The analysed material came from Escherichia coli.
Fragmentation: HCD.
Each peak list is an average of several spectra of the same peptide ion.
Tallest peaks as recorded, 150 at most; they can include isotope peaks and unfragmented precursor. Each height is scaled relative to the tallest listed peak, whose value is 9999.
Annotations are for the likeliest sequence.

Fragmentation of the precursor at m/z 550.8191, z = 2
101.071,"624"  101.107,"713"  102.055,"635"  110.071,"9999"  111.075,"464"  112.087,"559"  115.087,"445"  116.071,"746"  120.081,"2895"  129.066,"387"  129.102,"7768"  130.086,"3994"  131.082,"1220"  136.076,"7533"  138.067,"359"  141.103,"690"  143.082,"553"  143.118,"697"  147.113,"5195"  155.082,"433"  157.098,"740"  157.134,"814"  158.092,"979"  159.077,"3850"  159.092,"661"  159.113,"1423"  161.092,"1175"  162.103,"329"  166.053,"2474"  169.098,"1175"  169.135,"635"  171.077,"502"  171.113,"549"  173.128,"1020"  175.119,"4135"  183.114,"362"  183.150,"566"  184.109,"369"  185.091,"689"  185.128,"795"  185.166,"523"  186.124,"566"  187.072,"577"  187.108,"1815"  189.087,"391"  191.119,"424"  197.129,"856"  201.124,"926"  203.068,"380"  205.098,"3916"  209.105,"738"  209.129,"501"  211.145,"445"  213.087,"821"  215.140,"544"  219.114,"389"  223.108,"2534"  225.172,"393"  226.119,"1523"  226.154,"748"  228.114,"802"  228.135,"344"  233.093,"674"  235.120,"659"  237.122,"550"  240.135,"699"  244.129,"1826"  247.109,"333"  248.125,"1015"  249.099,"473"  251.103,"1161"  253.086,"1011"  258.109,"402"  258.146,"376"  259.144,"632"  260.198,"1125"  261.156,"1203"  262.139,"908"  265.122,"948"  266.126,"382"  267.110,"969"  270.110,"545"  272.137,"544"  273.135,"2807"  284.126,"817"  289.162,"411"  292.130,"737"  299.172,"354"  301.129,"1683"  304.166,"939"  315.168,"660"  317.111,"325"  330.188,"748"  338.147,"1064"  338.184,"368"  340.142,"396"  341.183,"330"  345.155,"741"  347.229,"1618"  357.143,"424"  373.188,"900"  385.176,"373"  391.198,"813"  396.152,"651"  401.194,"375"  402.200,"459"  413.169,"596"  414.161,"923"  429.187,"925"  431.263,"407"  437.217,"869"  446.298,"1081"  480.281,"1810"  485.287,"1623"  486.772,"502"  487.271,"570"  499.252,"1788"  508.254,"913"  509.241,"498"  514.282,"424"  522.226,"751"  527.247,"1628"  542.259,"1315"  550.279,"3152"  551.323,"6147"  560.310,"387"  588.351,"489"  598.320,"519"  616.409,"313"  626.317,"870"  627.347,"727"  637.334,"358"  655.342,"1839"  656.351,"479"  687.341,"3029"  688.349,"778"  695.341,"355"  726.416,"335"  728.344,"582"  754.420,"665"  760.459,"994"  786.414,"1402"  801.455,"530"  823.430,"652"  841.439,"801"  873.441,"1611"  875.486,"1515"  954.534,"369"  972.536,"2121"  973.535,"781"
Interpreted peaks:
  129.102 y1-H2O
  147.113 y1
  130.086 y1-NH3
  972.536 y10
  655.342 b7
  347.229 y3
  875.486 y9
  542.259 b6
  260.198 y2
  446.298 y4
  760.459 y8
  841.439 b9
  973.535 y10 isotope
  226.154 b2
  627.347 a7
  101.107 a1
  823.430 b9-H2O
  487.271 y10^2 isotope
  486.772 y10^2
  209.129 b2-NH3
  656.351 b7 isotope
  954.534 b10
  637.334 b7-H2O
  341.183 b3
  616.409 y6
Potential peptides: {"KPDGSGIVSLK": 0.99}
Mods: none
Explained intensity: 21%
Bond coverage: 9 of 10